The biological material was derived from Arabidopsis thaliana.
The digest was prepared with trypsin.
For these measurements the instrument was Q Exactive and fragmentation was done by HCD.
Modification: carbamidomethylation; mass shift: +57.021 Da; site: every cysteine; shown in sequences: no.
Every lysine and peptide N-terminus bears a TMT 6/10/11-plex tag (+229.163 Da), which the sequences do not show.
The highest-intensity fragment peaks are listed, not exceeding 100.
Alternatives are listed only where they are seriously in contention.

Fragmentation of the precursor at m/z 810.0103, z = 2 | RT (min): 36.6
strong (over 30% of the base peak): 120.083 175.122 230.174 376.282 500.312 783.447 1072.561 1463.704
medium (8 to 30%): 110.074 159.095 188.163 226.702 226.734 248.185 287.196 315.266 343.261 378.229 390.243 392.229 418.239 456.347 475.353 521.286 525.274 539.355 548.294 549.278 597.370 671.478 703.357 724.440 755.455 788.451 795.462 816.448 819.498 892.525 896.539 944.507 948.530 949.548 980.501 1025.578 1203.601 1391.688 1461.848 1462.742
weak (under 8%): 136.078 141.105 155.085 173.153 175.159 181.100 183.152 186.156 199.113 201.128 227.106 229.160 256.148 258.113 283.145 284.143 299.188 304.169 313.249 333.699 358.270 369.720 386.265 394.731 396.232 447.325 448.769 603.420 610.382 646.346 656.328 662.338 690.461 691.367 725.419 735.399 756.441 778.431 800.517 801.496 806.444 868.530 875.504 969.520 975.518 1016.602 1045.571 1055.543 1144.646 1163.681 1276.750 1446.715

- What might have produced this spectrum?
  ILFSEEPVVK
Confidence in the match: 0.99

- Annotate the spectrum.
  376.282 [y(1) +K], 475.353 [y(2) +V], 671.478 [y(4) +PV], 800.517 [y(5) +E], 1016.602 [y(7) +SE], 1163.681 [y(8) +F], 1276.750 [y(9) +L], 343.261 [b(1) +I], 456.347 [b(2) +L], 603.420 [b(3) +F], 690.461 [b(4) +S], 819.498 [b(5) +E], 948.530 [b(6) +E], 1144.646 [b(8) +PV], 358.270 [y(1)-H2O], 315.266 [a(1)], 801.496 [precursor-NH3^2+], 120.083 [immonium F], 230.174 [intact tag], 949.548 [b(6) M+1]

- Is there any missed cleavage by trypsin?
  Zero.

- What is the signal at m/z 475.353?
  Identity of m/z 475.353: y(2) - the last 2 residues (VK), charge 1+.